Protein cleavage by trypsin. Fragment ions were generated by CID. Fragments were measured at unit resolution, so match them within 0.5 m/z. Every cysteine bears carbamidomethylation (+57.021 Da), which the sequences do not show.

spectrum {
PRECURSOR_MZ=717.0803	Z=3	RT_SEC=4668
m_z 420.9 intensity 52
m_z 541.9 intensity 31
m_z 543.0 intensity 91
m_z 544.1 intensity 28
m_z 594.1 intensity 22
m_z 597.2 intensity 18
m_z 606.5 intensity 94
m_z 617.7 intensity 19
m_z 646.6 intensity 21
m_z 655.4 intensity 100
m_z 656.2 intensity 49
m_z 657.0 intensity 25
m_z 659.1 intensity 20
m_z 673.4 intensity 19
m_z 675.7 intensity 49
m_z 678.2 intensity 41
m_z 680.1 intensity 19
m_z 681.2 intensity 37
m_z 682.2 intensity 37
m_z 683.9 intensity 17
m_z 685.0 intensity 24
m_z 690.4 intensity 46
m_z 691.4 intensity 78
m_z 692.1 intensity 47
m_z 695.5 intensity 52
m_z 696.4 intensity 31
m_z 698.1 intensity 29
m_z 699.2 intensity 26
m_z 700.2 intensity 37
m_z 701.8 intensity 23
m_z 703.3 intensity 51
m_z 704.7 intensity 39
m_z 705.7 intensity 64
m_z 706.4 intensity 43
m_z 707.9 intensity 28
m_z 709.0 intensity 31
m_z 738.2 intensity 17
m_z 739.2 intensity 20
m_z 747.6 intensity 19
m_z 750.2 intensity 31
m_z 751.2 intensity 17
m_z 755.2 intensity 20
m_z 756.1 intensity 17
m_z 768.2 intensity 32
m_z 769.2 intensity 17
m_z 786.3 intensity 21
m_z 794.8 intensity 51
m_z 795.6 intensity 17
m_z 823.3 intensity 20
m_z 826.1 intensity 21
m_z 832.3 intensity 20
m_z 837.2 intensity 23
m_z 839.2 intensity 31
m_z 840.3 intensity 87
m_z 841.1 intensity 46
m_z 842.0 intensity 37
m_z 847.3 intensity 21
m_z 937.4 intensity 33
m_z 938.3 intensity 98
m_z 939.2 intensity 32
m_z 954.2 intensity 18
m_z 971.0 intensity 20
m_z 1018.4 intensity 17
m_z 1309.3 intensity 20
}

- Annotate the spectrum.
  543.0 y5 | 840.3 y8 +PSI | 954.2 y9 +N | 606.5 y11²⁺ +EQ | 691.4 y13²⁺ +AV | 1018.4 y20²⁺ | 768.2 b8 | 839.2 b9 +A | 938.3 b10 +V | 1309.3 b13 +EQN | 823.3 y8-NH3 | 597.2 y11-H2O²⁺ | 738.2 b15-H2O²⁺ | 794.8 b16-H2O²⁺ | 541.9 y10²⁺ or b6 | 747.6 y14²⁺ or b15²⁺ | 544.1 y5 isotope | 769.2 b8 isotope | 841.1 y8 isotope | 939.2 b10 isotope

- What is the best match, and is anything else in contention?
  1. LGGLNSLLAVEQNPSIPLVSK: almost certain

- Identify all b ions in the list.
  b8, b9, b10 and b13.